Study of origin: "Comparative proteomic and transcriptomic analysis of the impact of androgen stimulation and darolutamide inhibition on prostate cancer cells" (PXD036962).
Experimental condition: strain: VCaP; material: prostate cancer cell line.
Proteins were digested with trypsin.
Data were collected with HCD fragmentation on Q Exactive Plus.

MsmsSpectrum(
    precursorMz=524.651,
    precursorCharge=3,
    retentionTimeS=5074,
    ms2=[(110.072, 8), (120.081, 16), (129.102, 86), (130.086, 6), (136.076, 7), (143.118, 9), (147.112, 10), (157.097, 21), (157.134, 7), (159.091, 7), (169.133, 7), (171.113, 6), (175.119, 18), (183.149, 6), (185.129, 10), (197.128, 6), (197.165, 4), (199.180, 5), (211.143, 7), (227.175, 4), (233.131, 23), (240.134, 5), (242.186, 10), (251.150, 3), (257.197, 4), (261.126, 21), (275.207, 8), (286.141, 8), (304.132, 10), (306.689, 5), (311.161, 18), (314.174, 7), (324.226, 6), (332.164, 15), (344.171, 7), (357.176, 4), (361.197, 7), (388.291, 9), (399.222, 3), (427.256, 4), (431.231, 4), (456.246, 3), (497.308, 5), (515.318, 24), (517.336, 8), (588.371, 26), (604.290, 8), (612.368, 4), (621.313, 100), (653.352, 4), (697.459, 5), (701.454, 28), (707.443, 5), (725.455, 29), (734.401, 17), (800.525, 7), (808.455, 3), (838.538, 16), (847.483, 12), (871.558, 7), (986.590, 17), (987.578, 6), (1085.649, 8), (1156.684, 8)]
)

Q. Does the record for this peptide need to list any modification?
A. None.

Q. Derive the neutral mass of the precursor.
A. In daltons, 1570.931, from (m/z − 1.00728) × 3.

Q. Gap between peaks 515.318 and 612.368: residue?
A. The residue matching the gap of 97.050 is proline (P), residue mass 97.053.

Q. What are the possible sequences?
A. KVSSLPLLLPYWR (secure)

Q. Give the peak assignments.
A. 621.313 y4, 725.455 b7, 515.318 b5, 175.119 y1, 311.161 y4 2+, 734.401 y5, 838.538 b8, 847.483 y6, 604.290 y4-NH3, 361.197 y2, 136.076 imm(Y), 211.143 b2-NH3, 344.171 y2-NH3, 159.091 imm(W), 324.226 int LPL, 497.308 b5-H2O, 707.443 b7-H2O, 697.459 a7, 306.689 b6 2+, 612.368 b6

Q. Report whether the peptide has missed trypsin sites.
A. The count is 1, after K1.

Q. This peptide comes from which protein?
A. Isoamyl acetate-hydrolyzing esterase 1 homolog (IAH1, Q2TAA2), residues 219 to 231.

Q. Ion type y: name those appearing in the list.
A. y1, y2, y4, y5 and y6.